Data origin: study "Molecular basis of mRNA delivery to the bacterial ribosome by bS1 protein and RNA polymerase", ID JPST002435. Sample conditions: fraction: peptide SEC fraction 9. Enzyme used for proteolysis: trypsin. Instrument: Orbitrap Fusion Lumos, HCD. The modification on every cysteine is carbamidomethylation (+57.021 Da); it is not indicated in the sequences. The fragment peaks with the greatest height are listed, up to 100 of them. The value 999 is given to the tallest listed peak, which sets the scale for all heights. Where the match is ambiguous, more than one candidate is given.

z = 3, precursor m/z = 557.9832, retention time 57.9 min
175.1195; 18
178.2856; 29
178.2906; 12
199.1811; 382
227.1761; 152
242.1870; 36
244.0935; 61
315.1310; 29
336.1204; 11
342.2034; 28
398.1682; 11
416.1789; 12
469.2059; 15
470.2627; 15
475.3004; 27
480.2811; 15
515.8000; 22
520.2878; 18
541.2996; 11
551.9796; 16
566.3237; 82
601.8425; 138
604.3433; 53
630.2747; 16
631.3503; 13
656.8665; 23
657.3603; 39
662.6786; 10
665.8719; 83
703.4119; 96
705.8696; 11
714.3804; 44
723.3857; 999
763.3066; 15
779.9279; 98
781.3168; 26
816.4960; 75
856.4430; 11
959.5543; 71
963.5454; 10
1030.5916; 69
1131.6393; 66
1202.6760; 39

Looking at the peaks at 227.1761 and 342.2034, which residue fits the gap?
Taking the difference yields 115.0273, in agreement with aspartate (D), residue mass 115.0269.

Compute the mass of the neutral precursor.
1670.928 Da, calculated as (m/z − 1.00728) × 3.

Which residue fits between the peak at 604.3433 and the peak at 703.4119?
The gap is 99.0686, which matches valine (V), residue mass 99.0684.

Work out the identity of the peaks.
175.1195 = y1 +R, 475.3004 = y4 +TAK, 604.3433 = y5 +E, 703.4119 = y6 +V, 816.4960 = y7 +I, 959.5543 = y8 +E[+14.0157], 480.2811 = y8++, 1030.5916 = y9 +A, 515.8000 = y9++, 1131.6393 = y10 +T, 566.3237 = y10++, 1202.6760 = y11 +A, 601.8425 = y11++, 665.8719 = y12++ +Q, 723.3857 = y13++ +D, 779.9279 = y14++ +I, 520.2878 = y14+++, 227.1761 = b2 +LI, 342.2034 = b3 +D, 470.2627 = b4 +Q, 541.2996 = b5 +A, 856.4430 = b8 +TAE[+14.0157], 656.8665 = y12-H2O++, 657.3603 = y12-NH3++, 714.3804 = y13-H2O++, 199.1811 = a2, 551.9796 = precursor-H2O+++, 244.0935 = int DQ, 315.1310 = int DQA, 416.1789 = int DQAT

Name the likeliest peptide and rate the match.
#1 LIDQATAE[+14.0157]IVETAKR - 0.90